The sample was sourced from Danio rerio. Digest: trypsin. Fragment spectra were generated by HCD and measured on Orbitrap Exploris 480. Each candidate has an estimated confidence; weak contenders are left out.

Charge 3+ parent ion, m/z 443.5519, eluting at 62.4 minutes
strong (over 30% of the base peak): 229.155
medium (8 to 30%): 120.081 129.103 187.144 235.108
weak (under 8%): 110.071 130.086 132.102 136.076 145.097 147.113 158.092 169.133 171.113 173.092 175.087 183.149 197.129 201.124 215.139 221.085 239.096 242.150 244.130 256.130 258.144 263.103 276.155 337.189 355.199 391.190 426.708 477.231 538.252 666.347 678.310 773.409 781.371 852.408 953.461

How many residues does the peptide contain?
It has 11 residues.

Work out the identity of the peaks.
147.11 y1; 276.16 y2; 538.25 y4; 666.35 y5; 781.37 y6; 391.19 y6(2+); 852.41 y7; 426.71 y7(2+); 953.46 y8; 263.10 b2; 477.23 b4; 129.10 y1-H2O; 130.09 y1-NH3; 258.14 y2-H2O; 235.11 a2; 120.08 imm(F)

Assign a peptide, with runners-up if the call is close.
{"DFITADKFDEK": "confident"}

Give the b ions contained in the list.
b2 and b4.

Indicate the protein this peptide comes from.
Phosphoglycerate kinase (pgk1, Q7ZV29), residues 285 to 295.

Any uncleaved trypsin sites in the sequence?
1 in total, after K7.

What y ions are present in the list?
y1, y2, y4, y5, y6, y7 and y8.